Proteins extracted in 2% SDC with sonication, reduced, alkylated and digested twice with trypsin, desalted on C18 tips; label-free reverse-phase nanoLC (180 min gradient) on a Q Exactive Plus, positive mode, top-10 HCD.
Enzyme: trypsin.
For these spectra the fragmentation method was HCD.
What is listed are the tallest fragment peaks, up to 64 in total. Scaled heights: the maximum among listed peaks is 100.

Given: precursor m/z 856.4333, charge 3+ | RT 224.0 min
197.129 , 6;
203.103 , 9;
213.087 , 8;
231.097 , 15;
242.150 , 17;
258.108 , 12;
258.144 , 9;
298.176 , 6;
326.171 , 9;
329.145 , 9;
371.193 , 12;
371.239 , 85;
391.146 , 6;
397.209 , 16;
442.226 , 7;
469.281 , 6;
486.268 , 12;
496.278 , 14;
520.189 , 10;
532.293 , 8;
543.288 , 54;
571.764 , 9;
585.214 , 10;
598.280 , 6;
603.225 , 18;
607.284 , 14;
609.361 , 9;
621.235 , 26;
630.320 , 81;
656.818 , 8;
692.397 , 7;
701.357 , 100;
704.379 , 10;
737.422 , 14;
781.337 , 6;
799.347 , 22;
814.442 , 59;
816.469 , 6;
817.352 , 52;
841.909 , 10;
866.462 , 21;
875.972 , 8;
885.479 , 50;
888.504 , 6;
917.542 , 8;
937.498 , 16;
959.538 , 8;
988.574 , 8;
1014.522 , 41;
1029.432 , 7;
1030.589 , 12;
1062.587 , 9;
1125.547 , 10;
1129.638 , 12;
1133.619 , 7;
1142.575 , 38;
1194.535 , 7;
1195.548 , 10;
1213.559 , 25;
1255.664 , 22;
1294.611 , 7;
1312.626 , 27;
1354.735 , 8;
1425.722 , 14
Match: TESSDTPVPDLAVLQEAIASGDPVR
Assignment confidence: almost certain
Also possible: -
Error: +0.7 ppm
Share of listed intensity explained: 81%
Backbone bonds with an ion: 16 of 24
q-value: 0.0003
Measured neutral mass: 2566.278 Da
Order not fixed by the main ion series: T1-E2, S3-D5, P7-V8, P9-D10, L11-A12, P23-R25
Ions assigned:
197.129 , 6 [int. PV];
203.103 , 9 [a(2)+];
213.087 , 8 [b(2)-H2O+];
231.097 , 15 [b(2)+];
242.150 , 17 [int. LQ];
258.108 , 12 [int. QE];
258.144 , 9 [n/a];
298.176 , 6 [int. TPV];
326.171 , 9 [int. PDL];
329.145 , 9 [int. QEA];
371.193 , 12 [int. LQE];
371.239 , 85 [y(3)+];
391.146 , 6 [int. SSDT];
397.209 , 16 [int. PDLA];
442.226 , 7 [int. LQEA];
469.281 , 6 [n/a];
486.268 , 12 [y(4)+];
496.278 , 14 [int. PDLAV];
520.189 , 10 [b(5)+];
532.293 , 8 [n/a];
543.288 , 54 [y(5)+];
571.764 , 9 [n/a];
585.214 , 10 [n/a];
598.280 , 6 [n/a];
603.225 , 18 [b(6)-H2O+];
607.284 , 14 [n/a];
609.361 , 9 [int. PDLAVL];
621.235 , 26 [b(6)+];
630.320 , 81 [y(6)+];
656.818 , 8 [n/a];
692.397 , 7 [n/a];
701.357 , 100 [y(7)+];
704.379 , 10 [y(14)-H2O++];
737.422 , 14 [n/a];
781.337 , 6 [n/a];
799.347 , 22 [b(8)-H2O+];
814.442 , 59 [y(8)+];
816.469 , 6 [n/a];
817.352 , 52 [b(8)+];
841.909 , 10 [n/a];
866.462 , 21 [n/a];
875.972 , 8 [y(17)++];
885.479 , 50 [y(9)+];
888.504 , 6 [n/a];
917.542 , 8 [n/a];
937.498 , 16 [n/a];
959.538 , 8 [n/a];
988.574 , 8 [n/a];
1014.522 , 41 [y(10)+];
1029.432 , 7 [b(10)+];
1030.589 , 12 [n/a];
1062.587 , 9 [n/a];
1125.547 , 10 [y(11)-NH3+];
1129.638 , 12 [n/a];
1133.619 , 7 [n/a];
1142.575 , 38 [y(11)+];
1194.535 , 7 [n/a];
1195.548 , 10 [b(12)-H2O+];
1213.559 , 25 [b(12)+];
1255.664 , 22 [y(12)+];
1294.611 , 7 [b(13)-H2O+];
1312.626 , 27 [b(13)+];
1354.735 , 8 [y(13)+];
1425.722 , 14 [b(14)+]